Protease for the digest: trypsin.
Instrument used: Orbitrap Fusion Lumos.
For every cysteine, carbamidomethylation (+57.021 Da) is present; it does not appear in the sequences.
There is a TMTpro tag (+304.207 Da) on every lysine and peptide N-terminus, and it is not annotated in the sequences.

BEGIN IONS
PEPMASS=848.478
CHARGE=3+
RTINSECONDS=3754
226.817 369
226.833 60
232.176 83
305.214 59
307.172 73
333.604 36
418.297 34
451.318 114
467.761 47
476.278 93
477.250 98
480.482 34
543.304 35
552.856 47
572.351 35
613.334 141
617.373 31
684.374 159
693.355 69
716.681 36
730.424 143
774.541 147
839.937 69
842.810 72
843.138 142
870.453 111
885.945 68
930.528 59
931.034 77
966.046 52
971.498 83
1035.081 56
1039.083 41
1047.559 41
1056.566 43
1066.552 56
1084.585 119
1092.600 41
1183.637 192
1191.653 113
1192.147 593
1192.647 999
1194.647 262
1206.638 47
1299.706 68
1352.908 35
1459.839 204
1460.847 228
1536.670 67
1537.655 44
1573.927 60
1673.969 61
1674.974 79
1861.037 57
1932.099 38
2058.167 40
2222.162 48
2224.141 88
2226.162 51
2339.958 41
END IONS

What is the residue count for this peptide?
The peptide has 17 residues.

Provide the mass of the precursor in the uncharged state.
Taking the proton mass 1.00728 off the m/z and then multiplying by 3 gives 2542.412 Da.

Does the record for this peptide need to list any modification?
No reportable modification.

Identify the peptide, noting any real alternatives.
GNHAWTLPEESSRPIIK
Confidence in the match: confident
Lower-ranked matches: -

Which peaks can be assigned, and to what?
whole tag at 305.21; b3^2 at 307.17; y1 at 451.32; b2 at 476.28; b6-H2O^2 at 477.25; y7^2 at 552.86; b3 at 613.33; y8^2 at 617.37; b4 at 684.37; y10^2 at 730.42; y4 at 774.54; b5 at 870.45; y13^2 at 930.53; y13^2 iso1 at 931.03; y14^2 at 966.05; b6 at 971.50; b7 at 1084.59; y10 at 1459.84; y10 iso1 at 1460.85; y12 at 1673.97; y12 iso1 at 1674.97

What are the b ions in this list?
b2, b3, b4, b5, b6 and b7.

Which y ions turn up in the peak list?
y1, y4, y7, y8, y10, y12, y13 and y14.

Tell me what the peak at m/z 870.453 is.
The annotation at m/z 870.453 is b5, which stands for the first 5 residues (GNHAW), charge 1+.